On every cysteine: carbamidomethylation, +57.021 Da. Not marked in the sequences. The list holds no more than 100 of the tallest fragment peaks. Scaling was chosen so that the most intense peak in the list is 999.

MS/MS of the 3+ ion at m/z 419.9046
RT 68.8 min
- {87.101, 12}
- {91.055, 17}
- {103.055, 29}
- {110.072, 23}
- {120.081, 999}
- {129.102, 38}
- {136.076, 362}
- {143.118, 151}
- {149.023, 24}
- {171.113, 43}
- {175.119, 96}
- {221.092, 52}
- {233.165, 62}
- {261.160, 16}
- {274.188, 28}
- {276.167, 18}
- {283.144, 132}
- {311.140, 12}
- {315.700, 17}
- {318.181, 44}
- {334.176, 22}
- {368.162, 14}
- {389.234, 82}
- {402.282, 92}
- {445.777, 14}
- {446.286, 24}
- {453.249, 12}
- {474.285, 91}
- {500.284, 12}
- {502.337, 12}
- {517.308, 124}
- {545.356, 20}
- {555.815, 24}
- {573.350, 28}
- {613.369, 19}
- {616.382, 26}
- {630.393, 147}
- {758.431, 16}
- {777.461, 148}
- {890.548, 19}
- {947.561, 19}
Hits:
* FYGLFLDKVR [high]
Modified residues: none; Theoretical neutral mass: 1256.6917 Da; Precursor mass error: +0.2 ppm; Share of listed intensity explained: 90%; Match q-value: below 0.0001; Protein: Cytochrome P450 family protein (MXAN_1743, Q1DBI0); Residues: 220-229; Organism: Myxococcus xanthus; Observed mass: 1256.692 Da; Order taken from the database: none
Peak assignments: 175.12: y(1); 274.19: y(2); 402.28: y(3); 517.31: y(4); 630.39: y(5); 315.70: y(5)++; 777.46: y(6); 389.23: y(6)++; 890.55: y(7); 445.78: y(7)++; 947.56: y(8); 474.29: y(8)++; 555.82: y(9)++; 311.14: b(2); 368.16: b(3); 500.28: y(4)-NH3; 613.37: y(5)-NH3; 283.14: a(2); 143.12: int(GL-CO); 171.11: int(GL); 221.09: int(YG); 233.17: int(LF-CO); 261.16: int(LF); 318.18: int(GLF); 334.18: int(YGL); 120.08: immonium F; 136.08: immonium Y
Further peaks fit a co-eluting peptide: RLGFVANLLTR [z=3] - 276.17: y(2); 502.34: y(4); 573.35: b(5); 616.38: y(5); 758.43: b(7)

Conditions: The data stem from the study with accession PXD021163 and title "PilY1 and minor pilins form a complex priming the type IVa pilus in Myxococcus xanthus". Sample: Myxococcus xanthus DK 1622. Cells lysed in 2% SLS at 95 °C, reduced (TCEP), alkylated (iodoacetamide), acetone precipitated, trypsin digested, C18 desalted; nanoLC C18 120 min gradient on Q Exactive Plus, data-dependent MS/MS, label-free quantification (iBAQ). Sample conditions: strain: DK1622 derivative. Protein digestion was performed with trypsin.